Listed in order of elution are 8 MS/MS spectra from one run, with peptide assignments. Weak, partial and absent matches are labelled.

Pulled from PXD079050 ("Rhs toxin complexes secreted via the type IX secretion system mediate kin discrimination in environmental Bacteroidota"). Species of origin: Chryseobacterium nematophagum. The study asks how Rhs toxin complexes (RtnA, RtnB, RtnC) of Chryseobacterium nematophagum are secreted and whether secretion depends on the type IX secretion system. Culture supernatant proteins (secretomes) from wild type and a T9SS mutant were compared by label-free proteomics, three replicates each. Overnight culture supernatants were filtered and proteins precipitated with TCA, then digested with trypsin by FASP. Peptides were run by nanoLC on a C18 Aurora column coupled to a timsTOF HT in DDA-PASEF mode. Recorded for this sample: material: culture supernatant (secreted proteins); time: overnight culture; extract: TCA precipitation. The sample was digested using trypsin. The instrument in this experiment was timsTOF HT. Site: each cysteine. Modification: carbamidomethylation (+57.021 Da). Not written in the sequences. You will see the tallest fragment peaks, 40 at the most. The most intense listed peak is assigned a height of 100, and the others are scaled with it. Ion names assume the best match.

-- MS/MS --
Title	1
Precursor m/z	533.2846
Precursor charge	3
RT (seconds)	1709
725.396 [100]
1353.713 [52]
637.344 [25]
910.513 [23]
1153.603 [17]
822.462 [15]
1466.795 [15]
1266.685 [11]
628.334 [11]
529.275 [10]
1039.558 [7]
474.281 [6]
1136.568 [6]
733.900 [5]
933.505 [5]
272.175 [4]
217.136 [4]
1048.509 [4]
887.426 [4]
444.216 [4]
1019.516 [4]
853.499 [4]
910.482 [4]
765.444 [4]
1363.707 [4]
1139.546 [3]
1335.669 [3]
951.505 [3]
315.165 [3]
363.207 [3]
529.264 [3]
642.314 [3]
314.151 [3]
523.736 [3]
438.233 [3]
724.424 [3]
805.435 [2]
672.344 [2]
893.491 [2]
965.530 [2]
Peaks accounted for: 272.175: y2; 529.275: y4; 628.334: y5; 725.396: y6; 363.207: y6^2; 853.499: y7; 910.513: y8; 1039.558: y9; 1153.603: y10; 1266.685: y11; 1353.713: y12; 1466.795: y13; 733.900: y13^2; 893.491: y8-NH3; 1136.568: y10-NH3; 314.151: b3-H2O; 217.136: a2; 315.165: int SLN
Suggested sequence: MISLNEGKPVQEPR (prob. 99%)
Theoretical neutral mass: 1596.8294 Da; Cleavages seen: 11 of 13

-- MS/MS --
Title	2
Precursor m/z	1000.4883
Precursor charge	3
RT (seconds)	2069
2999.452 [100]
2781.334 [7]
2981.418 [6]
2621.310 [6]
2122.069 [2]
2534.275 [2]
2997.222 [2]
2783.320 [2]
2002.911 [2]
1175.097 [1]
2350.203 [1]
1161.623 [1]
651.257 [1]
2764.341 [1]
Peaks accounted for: 1161.623: y9; 2122.069: y18; 1175.097: y20^2; 2534.275: y22; 2621.310: y23; 2781.334: y24; 651.257: b6; 2999.452: precursor
Suggested sequence: AFCSGQNLEEAFAVGKEHHDQDIIRK (prob. 60%) / something else (prob. 40%)

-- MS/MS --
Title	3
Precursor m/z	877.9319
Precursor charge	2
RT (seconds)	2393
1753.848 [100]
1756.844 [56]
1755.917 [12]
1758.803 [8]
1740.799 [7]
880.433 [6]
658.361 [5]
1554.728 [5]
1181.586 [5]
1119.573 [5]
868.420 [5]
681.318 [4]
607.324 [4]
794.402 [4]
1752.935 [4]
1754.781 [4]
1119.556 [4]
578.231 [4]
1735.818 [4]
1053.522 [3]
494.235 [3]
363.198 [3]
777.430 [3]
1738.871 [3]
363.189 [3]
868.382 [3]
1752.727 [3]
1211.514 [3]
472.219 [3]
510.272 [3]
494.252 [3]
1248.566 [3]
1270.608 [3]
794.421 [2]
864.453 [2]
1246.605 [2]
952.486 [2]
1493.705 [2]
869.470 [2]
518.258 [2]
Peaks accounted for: 363.198: y3; 494.235: y4; 607.324: y5; 777.430: y7; 864.453: y8; 1554.728: y14; 1493.705: b14
Suggested sequence: LSLSNM[+15.9949]DNSGLLMTSR (prob. 90%)
Theoretical neutral mass: 1753.8339 Da; Cleavages seen: 7 of 15

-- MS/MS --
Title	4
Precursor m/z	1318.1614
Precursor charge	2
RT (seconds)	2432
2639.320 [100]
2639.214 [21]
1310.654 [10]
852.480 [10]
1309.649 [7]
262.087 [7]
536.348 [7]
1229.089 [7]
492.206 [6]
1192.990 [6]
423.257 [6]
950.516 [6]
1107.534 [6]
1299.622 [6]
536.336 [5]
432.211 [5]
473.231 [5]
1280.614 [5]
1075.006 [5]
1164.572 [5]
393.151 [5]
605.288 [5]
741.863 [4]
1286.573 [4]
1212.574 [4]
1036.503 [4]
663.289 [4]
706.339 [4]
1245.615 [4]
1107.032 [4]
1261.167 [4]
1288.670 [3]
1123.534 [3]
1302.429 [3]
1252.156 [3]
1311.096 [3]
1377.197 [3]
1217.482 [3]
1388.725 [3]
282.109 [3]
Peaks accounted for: 423.257: y3; 536.348: y4; 852.480: y8; 492.206: b4; 605.288: b5; 706.339: b6; 1036.503: b9; 1107.032: b20^2; 1309.649: precursor-NH3^2; 1107.534: b20^2 isotope
Suggested sequence: DYNVLTSDKGKHYFDASTGLLYK (prob. 90%)
Theoretical neutral mass: 2634.2966 Da; Cleavages seen: 7 of 22

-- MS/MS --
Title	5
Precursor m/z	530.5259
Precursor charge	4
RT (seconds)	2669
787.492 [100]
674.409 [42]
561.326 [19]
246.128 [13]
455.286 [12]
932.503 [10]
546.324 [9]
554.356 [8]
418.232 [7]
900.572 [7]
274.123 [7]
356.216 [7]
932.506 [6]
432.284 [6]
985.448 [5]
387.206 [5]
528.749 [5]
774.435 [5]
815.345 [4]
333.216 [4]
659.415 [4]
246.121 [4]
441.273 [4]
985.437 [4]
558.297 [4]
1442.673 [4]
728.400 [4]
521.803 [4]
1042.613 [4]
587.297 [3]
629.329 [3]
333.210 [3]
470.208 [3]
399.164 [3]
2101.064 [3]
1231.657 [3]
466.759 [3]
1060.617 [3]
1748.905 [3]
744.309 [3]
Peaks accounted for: 418.232: y4; 546.324: y5; 659.415: y6; 774.435: y7; 932.503: y9; 466.759: y9^2; 1231.657: y12; 1748.905: y16; 587.297: b5-H2O; 985.448: b8-H2O; 528.749: b9-H2O^2; 1442.673: b13-H2O
Suggested sequence: QLEPHPWDALSADLKVGDK (prob. 90%)
Theoretical neutral mass: 2118.0746 Da; Cleavages seen: 7 of 18; Protein match: Small ribosomal subunit protein bS1 (D1631_12990, A0A3M7L991)
Looks chimeric with: CILLEVVSK, charge 2, m/z 530.81; its peaks: 274.123: b2; 333.216: y3; 387.206: b3; 432.284: y4; 561.326: y5; 674.409: y6; 728.400: b6; 787.492: y7

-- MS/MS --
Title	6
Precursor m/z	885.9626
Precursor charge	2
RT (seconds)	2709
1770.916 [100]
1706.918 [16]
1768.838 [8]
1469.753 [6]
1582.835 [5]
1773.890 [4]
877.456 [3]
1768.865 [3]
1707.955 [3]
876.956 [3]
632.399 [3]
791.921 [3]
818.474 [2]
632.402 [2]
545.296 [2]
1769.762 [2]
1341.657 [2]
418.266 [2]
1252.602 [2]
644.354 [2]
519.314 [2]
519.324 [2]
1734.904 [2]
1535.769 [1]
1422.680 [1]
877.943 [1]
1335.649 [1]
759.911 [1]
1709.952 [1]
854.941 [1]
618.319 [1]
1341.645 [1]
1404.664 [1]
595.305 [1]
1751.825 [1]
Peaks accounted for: 418.266: y4; 519.314: y5; 632.399: y6; 818.474: y7; 1341.645: y11; 1469.753: y12; 1582.835: y13; 791.921: y13^2; 545.296: b5; 1252.602: b10; 1335.649: b11-H2O; 1422.680: b12-H2O; 1535.769: b13-H2O; 876.956: precursor-H2O^2; 877.456: precursor-NH3^2; 1770.916: precursor
Suggested sequence: TSLKDNM[+15.9949]FWLTSIAK (prob. 99%)
Theoretical neutral mass: 1769.9022 Da; Cleavages seen: 8 of 14

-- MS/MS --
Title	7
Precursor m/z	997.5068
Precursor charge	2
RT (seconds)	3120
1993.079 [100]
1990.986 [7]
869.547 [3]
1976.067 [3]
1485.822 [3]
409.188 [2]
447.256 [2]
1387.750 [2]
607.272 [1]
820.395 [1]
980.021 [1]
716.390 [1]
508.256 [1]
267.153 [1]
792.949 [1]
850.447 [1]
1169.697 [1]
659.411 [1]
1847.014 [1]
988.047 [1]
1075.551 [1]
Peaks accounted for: 716.390: y6; 1075.551: y9; 1387.750: y13; 607.272: b6; 820.395: b9
Suggested sequence: YGSDAIGGVVVMEPEVFPK (prob. 60%) / something else (prob. 40%)
Looks chimeric with: FFNVTNTGDKPLVLSNVK, charge 2, m/z 997.05; its peaks: 409.188: b3; 447.256: y4; 508.256: b4; 659.411: y6; 869.547: y8; 1169.697: y11; 1485.822: y14

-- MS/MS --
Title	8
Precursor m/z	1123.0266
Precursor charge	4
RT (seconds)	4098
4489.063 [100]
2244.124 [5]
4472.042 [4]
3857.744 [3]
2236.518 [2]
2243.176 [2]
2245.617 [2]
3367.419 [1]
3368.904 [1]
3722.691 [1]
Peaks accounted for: 4489.063: precursor
Suggested sequence: ANNALFHSDTVQTMAHMNLDFSDIQVDFASCSAHKFHGPK (prob. 60%) / something else (prob. 40%)